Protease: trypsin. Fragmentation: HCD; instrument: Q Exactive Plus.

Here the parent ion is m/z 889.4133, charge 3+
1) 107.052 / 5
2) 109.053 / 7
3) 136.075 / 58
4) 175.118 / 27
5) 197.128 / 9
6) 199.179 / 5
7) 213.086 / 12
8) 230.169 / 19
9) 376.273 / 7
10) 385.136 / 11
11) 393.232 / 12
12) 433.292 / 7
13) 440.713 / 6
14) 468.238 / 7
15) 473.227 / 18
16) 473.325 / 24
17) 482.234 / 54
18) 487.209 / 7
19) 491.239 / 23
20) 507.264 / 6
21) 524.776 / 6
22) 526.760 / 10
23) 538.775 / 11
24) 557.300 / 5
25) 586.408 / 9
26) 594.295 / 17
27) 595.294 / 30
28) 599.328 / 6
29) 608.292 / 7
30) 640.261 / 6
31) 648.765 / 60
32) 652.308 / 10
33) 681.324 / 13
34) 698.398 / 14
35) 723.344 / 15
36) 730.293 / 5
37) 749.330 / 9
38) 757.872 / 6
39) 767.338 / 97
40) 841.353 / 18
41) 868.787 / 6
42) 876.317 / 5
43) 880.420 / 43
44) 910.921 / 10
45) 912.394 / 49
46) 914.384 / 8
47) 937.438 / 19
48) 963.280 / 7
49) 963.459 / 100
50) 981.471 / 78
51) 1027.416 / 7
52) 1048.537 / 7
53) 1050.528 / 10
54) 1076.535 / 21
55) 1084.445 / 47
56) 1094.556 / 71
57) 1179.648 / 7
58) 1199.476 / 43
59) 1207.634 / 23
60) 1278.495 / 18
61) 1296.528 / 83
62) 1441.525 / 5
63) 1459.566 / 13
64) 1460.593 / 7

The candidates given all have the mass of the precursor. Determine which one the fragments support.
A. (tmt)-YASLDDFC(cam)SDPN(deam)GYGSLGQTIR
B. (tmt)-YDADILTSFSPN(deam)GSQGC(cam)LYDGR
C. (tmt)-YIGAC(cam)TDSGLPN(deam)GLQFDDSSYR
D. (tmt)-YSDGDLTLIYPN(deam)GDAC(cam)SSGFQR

Answer: D
Ion types: b and y; matched: 2 for A, 2 for B, 2 for C and 21 for D.

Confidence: 99%
Peak labels: b7-H2O (963.46), b5 (767.34), y12 (1296.53), b7 (981.47), b8 (1094.56), y12 2+ (648.77), imm Y (136.08), y8 (912.39), y10 (1084.45), b6 (880.42), y11 (1199.48), b3 (595.29), y1 (175.12), b9 (1207.63), b8-H2O (1076.54), whole tag (230.17), y7 (841.35), y12-H2O (1278.50), y5 (594.30), y6 (681.32), y13 (1459.57), b1 (393.23), int(PN(deam)) (213.09), int(PN(deam)GD) (385.14), b4 (652.31), b5-H2O (749.33), y9 (1027.42), y12-NH3 2+ (640.26), y4 (507.26), y13 2+ (730.29)